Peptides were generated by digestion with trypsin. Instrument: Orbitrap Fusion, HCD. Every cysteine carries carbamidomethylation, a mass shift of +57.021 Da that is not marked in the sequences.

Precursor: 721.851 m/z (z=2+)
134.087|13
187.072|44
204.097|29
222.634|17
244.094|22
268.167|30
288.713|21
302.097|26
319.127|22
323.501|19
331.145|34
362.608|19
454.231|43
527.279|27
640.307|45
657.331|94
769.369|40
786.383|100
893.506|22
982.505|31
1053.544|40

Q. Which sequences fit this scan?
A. CGILNVEPVAADQG
Confidence: 99%

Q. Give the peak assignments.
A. y2-NH3 at 187.072, y2 at 204.097, int DQ at 244.094, int PVA at 268.167, y3-NH3 at 302.097, y3 at 319.127, b3 at 331.145, int PVAAD at 454.231, b6-NH3 at 640.307, b6 at 657.331, b7-NH3 at 769.369, b7 at 786.383, b9 at 982.505, b10 at 1053.544